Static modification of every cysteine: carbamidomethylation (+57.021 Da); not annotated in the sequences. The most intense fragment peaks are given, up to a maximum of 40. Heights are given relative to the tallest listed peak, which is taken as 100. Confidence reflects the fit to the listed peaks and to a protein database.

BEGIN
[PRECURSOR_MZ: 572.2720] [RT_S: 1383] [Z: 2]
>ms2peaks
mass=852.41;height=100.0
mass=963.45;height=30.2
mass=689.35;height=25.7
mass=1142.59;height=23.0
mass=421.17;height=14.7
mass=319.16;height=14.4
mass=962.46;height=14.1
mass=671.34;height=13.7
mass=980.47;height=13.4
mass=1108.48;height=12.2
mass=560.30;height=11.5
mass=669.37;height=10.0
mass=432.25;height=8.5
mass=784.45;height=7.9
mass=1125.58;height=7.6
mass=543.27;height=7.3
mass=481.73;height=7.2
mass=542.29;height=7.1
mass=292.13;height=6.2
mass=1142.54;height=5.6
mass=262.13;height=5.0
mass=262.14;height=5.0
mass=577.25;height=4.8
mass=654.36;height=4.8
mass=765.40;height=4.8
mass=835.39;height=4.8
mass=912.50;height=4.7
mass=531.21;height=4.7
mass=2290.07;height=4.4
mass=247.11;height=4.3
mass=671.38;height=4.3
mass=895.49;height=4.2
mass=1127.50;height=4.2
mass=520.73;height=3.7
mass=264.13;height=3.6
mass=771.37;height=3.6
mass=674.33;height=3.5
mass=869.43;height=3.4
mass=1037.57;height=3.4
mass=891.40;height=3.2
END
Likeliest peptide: YQYEQIGDK
Probability: 0.99
Monoisotopic mass: 1142.5244 Da
Bond coverage: 7 of 8
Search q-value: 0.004
Stretches of unproven order: D8-K9
Peaks accounted for:
  852.41 y(7)
  963.45 y(8)-NH3
  689.35 y(6)
  421.17 int. QYE
  319.16 y(3)
  962.46 y(8)-H2O
  980.47 y(8)
  560.30 y(5)
  432.25 y(4)
  543.27 y(5)-NH3
  481.73 y(8)-H2O++
  542.29 y(5)-H2O
  292.13 b(2)
  262.14 y(2)
  835.39 y(7)-NH3
  264.13 a(2)

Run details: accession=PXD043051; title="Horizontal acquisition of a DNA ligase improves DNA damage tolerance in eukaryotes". Sample organism: Adineta vaga. Sample details: material: whole animal soluble protein extract. Digestion: trypsin. The experiment used timsTOF Pro as its mass spectrometer.